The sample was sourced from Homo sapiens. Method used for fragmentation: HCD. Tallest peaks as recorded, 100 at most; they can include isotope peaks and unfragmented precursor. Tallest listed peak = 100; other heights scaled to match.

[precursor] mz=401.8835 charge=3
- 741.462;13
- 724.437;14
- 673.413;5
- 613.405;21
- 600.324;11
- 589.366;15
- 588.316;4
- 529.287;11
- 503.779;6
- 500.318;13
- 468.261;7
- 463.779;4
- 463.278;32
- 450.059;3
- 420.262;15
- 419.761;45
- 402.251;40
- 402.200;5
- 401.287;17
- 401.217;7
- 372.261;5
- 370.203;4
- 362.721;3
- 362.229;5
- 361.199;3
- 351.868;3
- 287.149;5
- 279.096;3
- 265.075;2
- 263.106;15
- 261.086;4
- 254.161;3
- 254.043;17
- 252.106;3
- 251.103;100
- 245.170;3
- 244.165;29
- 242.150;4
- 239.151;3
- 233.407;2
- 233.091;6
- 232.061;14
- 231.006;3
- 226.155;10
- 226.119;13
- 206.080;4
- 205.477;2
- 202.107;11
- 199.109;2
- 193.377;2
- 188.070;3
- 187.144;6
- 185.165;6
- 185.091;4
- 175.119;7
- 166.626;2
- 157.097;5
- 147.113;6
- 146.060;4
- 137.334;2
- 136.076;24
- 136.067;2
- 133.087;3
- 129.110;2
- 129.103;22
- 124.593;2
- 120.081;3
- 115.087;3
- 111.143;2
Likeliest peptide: DYSPQLQKPK (prob. 99%)
Theoretical neutral mass: 1202.6295 Da
Mass error: -0.7 ppm
Explained intensity: 58%
Protein match: Ornithine transcarbamylase, mitochondrial (OTC, P00480)
Residues: 344-353
Precursor neutral mass: 1202.629 Da
Order not shown by the fragments: D1-Y2
Marked peaks:
y1-H2O 129.103
imm(Y) 136.076
y1 147.113
int SP-CO 157.097
int SP 185.091
int PQ 226.119
y2-H2O 226.155
y4-NH3(2+) 242.150
y2 244.165
y2 isotope 245.170
a2 251.103
a2 isotope 252.106
b2-H2O 261.086
b2 279.096
y6-NH3(2+) 362.721
y3 372.261
y7(2+) 419.761
y7(2+) isotope 420.262
y8(2+) 463.278
y8(2+) isotope 463.779
y4 500.318
y5 613.405
y6-NH3 724.437
y6 741.462